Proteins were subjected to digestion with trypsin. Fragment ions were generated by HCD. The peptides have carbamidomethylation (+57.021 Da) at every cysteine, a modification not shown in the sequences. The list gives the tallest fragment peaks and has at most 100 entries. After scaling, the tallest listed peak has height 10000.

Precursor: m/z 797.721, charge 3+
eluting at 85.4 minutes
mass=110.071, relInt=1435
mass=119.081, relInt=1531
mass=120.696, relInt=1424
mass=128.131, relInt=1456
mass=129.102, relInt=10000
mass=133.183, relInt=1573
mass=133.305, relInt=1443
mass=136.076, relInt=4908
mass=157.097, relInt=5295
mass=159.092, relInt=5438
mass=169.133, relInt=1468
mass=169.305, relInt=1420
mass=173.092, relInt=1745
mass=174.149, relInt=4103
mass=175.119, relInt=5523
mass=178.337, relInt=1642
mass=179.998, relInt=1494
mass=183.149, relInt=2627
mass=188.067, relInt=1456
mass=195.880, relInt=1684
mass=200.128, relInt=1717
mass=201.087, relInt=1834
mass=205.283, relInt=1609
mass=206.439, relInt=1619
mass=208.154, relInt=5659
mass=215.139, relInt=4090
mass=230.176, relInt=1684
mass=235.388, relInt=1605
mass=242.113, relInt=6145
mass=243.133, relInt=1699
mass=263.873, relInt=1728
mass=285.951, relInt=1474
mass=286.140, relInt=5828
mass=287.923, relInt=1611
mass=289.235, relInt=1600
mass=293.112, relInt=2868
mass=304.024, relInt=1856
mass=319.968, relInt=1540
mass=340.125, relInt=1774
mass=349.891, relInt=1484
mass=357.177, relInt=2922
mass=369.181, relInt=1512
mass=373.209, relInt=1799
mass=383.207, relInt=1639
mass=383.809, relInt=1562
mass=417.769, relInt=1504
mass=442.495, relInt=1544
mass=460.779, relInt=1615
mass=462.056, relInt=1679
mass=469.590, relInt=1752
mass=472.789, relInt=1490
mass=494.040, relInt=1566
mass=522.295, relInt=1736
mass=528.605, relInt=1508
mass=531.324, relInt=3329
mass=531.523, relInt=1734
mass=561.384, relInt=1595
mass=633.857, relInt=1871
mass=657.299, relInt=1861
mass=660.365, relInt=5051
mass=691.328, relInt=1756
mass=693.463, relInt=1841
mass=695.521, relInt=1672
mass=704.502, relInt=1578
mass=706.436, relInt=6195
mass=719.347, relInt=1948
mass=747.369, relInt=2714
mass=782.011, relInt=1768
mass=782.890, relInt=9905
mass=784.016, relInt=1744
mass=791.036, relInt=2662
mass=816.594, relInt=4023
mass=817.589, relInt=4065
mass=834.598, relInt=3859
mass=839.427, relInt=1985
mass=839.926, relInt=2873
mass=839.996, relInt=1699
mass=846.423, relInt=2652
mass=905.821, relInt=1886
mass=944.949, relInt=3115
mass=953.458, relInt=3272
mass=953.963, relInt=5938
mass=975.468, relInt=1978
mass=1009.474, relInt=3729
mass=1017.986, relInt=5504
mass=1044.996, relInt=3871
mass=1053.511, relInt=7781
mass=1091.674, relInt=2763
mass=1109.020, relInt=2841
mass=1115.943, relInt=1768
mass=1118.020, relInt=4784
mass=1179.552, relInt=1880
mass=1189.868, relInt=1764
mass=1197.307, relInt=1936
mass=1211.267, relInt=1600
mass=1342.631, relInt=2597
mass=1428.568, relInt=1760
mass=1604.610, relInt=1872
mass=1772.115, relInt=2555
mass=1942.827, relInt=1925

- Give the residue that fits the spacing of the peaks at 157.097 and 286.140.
  Gap of 129.043 observed, consistent with residue mass 129.043 for glutamate (E).

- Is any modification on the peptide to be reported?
  Yes, it carries carbamylation on the N-terminus.

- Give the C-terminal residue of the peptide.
  R, that is, arginine.

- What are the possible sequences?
  1. (carb)-LEAENNLAAYRQEADEATLAR (prob. 0.99)

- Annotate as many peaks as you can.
  175.119 y1; 531.324 y5; 660.365 y6; 846.423 y8; 975.468 y9; 747.369 y13(2+); 782.890 y14(2+); 839.427 y15(2+); 953.458 y17(2+); 1017.986 y18(2+); 1053.511 y19(2+); 1118.020 y20(2+); 157.097 b1; 286.140 b2; 357.177 b3; 1109.020 b20(2+); 944.949 y17-NH3(2+); 1009.474 y18-NH3(2+); 1044.996 y19-NH3(2+); 129.102 a1; 136.076 Imm-Y; 839.926 y15(2+)+i; 953.963 y17(2+)+i

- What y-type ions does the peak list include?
  y1, y5, y6, y8, y9, y13, y14, y15, y17, y18, y19 and y20.

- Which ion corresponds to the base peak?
  m/z 129.102 corresponds to a1, i.e. the first residue (L), charge 1+, minus CO.

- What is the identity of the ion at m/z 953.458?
  The peak at m/z 953.458 is y17(2+): the last 17 residues (NNLAAYRQEADEATLAR), charge 2+.

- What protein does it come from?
  Glial fibrillary acidic protein (GFAP, P14136), residues 163 to 183.